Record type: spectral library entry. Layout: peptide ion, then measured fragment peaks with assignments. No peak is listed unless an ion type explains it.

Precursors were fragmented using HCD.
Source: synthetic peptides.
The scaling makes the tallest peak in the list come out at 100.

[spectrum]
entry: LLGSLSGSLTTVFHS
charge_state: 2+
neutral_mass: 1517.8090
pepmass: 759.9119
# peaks
110.071;5 [imm(H)] | 173.128;3 [internal-SL-CO] | 199.180;73 [a2] | 201.123;3 [internal-SL] | 225.099;3 [y2-H2O] | 227.175;41 [b2] | 240.134;15 [internal-LGS-H2O] | 243.109;21 [y2] | 258.145;10 [internal-LGS] | 284.196;15 [b3]
285.135;4 [internal-FH] | 343.234;11 [a4] | 345.177;5 [internal-GSLS] | 353.218;25 [b4-H2O] | 371.229;30 [b4] | 390.177;21 [y3] | 456.318;17 [a5] | 466.303;12 [b5-H2O] | 484.314;9 [b5] | 489.245;11 [y4]
553.334;7 [b6-H2O] | 571.348;4 [b6] | 574.803;4 [y11++] | 590.293;14 [y5] | 637.822;8 [y13-H2O++] | 646.828;4 [y13++] | 691.341;24 [y6] | 694.364;4 [y14-H2O++] | 697.386;4 [b8-H2O] | 703.368;8 [y14++]
707.386;3 [b14++] | 750.907;12 [parent-H2O++] | 786.408;4 [y7-H2O] | 804.426;13 [y7] | 891.456;16 [y8] | 930.469;12 [y9-H2O] | 948.478;59 [y9] | 1017.497;9 [y10-H2O] | 1035.510;100 [y10] | 1130.589;3 [y11-H2O]
1148.595;28 [y11] | 1235.625;11 [y12] | 1274.641;9 [y13-H2O] | 1292.648;71 [y13]
Match confidence: 99%